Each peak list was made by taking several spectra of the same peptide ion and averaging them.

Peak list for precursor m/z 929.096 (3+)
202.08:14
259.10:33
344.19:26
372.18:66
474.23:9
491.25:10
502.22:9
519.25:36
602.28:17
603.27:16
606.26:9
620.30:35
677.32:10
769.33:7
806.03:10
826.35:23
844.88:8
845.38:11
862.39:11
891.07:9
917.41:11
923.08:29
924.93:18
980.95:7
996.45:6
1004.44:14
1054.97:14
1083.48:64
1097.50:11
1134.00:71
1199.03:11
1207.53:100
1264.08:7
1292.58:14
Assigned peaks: y_24++ 1207.53, y_23++ 1134.00, b_4 372.18, y_22++ 1083.48, b_5 519.25, b_6 620.30, b_3 259.10, parent-H2O+++ 923.08, a_4 344.19, y_8 826.35, b_6-H2O 602.28, b_6-NH3 603.27, y_20++ 1004.44, b_2 202.08, y_21++ 1054.97, y_26++ 1292.58, y_24-NH3++ 1199.03, b_17++ iso1 845.38, y_11 1097.50, a_5 491.25, b_7 677.32, y_6 606.26, y_27+++ 891.07, b_5-NH3 502.22, b_17++ 844.88, y_7 769.33, y_25++ 1264.08, y_10 996.45
Peptide: NSGIFTGTC[+57.0215]GTALDHGVTAVGYGTEN[+0.9840]GK
Probability: 0.90
Other possibilities: n/a
Modifications: carbamidomethylation on C9 and deamidation on N26 | Monoisotopic mass: 2784.2661 Da | Bond coverage: 13 of 27 | Stretches of unproven order: C9-V17, A19-V20, G23-K28

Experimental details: Species of origin: Zea mays. Frag. method: CID.